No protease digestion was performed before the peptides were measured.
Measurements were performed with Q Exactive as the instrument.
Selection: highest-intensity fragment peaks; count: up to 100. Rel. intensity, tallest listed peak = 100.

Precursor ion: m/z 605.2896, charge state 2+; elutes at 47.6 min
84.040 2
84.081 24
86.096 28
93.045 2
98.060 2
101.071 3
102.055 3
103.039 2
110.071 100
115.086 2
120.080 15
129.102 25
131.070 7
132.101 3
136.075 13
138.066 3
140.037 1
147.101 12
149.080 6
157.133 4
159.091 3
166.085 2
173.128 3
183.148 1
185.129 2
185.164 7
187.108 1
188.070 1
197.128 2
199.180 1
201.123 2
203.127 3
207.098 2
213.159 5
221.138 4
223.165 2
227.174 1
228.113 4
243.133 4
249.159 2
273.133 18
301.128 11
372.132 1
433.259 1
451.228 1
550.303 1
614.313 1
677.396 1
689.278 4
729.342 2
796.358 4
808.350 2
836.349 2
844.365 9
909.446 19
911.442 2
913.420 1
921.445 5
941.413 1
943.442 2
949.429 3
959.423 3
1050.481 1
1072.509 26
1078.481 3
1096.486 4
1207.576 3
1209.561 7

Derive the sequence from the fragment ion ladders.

At charge 2+, a precursor m/z of 605.2896 gives a neutral mass of 1208.565 Da.

y ladder (C-terminus first), start = water + proton (19.018):
y1 132.101: +113.083 = L/I
y 677.396: +545.295 = a gap, not read here
y 909.446: +232.050 = maybe C + E; order not shown
y 1072.509: +163.063 = Y
From the final y ion to the whole peptide (MH+): 137.06 = H

From the N-terminus, the b series, with one proton (1.007) as its origin:
b2 301.128: +300.121 = maybe H + Y, or N + W; order not shown
b 689.278: +388.150 = a gap, not read here
b 836.349: +147.071 = F
b 949.429: +113.080 = L/I
b 1078.481: +129.052 = E
Going from the last b ion to the whole peptide (MH+ minus water): 113.08 = L/I

Joining the ladders at b 689.278 and y 677.396: 156.09 = R

These singly charged ions give only part of the sequence: HY(232.050 Da)RFLEL. Mass does not tell L from I, so L stands for either.

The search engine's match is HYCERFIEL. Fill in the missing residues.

- CE: calculated 232.052, observed 232.050
Peptide mass: 1208.565 Da (calculated).

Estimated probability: 99%
Identified fragments:
- y1, 132.101
- y5, 677.396
- y7, 909.446
- y8, 1072.509
- b2, 301.128
- b5, 689.278
- b6, 836.349
- b7, 949.429
- b8, 1078.481
- y2-H2O, 243.133
- a2, 273.133
- a6, 808.350
- a8, 1050.481
- prec, 1209.561
- imm L/I, 86.096
- imm E, 102.055
- imm H, 110.071
- imm F, 120.080
- imm Y, 136.075